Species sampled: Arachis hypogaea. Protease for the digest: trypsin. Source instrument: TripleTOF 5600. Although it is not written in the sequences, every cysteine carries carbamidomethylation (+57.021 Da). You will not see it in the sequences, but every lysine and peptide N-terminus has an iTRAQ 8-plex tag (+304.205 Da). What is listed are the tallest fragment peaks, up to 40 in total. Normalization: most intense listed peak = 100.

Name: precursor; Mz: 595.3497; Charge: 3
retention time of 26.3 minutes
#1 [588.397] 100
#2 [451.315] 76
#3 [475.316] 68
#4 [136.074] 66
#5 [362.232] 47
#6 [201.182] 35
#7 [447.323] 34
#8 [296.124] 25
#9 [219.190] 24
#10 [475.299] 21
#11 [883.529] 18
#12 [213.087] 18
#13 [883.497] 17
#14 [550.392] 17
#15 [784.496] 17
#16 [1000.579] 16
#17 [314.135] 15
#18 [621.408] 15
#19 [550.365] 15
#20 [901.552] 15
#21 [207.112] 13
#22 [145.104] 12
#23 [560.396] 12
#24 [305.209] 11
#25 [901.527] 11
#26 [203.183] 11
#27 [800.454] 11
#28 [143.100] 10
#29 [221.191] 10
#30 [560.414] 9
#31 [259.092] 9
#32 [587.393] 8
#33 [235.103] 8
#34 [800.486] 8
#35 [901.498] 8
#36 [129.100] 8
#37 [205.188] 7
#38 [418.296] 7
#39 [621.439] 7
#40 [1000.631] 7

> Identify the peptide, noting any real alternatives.
  GLLPDTVYAVK | 99%

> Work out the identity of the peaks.
136.074: imm. Y; 213.087: int. PD; 296.124: int. PDT-H2O; 305.209: intact tag; 314.135: int. PDT; 362.232: b1; 447.323: a2; 451.315: y1; 475.316: b2; 550.392: y2; 560.414: a3; 588.397: b3; 784.496: y4; 800.486: b5; 883.529: b6-H2O; 901.527: b6; 1000.579: b7

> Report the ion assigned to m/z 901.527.
The ion b6 accounts for m/z 901.527: the first 6 residues (GLLPDT), charge 1+.

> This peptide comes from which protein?
Carbohydrate-binding-like fold protein (Ahy_A06g027131, A0A445CMQ2), residues 1052 to 1062 (not unique: other genes encoding it, 1).

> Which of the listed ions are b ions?
b1, b2, b3, b5, b6 and b7.